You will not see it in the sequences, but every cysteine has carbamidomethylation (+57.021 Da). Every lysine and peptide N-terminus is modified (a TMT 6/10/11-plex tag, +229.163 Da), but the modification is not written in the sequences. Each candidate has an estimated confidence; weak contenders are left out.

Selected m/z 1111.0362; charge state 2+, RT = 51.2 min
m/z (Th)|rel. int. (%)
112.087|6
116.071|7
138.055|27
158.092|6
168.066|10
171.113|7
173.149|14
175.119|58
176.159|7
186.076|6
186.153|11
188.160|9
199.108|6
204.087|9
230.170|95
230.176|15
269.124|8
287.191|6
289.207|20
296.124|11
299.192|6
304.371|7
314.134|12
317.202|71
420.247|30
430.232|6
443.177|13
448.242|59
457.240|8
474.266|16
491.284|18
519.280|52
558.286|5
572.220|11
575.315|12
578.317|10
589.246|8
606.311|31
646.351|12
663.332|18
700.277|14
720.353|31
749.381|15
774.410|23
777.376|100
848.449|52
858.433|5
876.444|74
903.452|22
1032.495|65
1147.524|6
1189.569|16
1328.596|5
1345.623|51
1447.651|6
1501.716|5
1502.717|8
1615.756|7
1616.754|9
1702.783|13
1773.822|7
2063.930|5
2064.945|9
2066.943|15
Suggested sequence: SMASGGGVPTDEEQATGLER
Probability correct: 0.99
Alternative assignments: none
Modifications: only the fixed ones
Elemental formula: C87[13C]4H150N25[15N]O36S
Mass error: +2.1 ppm
Bond coverage: 16 of 19
Species: Homo sapiens
Observed mass: 2220.058 Da
Order taken from the database: P9-T10, G17-E19
Fragment matches:
175.12	y1
474.27	y4
575.32	y5
646.35	y6
774.41	y7
903.45	y8
1032.50	y9
1147.52	y10
1345.62	y12
1501.72	y14
1615.76	y16
1702.78	y17
1773.82	y18
317.20	b1
448.24	b2
519.28	b3
606.31	b4
663.33	b5
720.35	b6
777.38	b7
876.44	b8
1189.57	b11
1447.65	b13
158.09	y1-NH3
457.24	y4-NH3
558.29	y5-NH3
1328.60	y12-NH3
430.23	b2-H2O
858.43	b8-H2O
289.21	a1
420.25	a2
491.28	a3
578.32	a4
749.38	a7
848.45	a8
171.11	GL internal
199.11	PT internal
296.12	PTD-H2O internal
314.13	PTD internal
443.18	PTDE internal
572.22	PTDEE internal
700.28	PTDEEQ internal
112.09	immonium R-NH3
230.17	tag ion
1502.72	y14 isotope
1616.75	y16 isotope

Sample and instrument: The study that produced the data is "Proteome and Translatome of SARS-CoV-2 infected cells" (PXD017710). The sample was taken from Homo sapiens. Recorded for this sample: run type: fraction series; material: cells; fraction: 1. Proteins were proteolysed with trypsin. Which instrument and fragmentation? Q Exactive HF and HCD.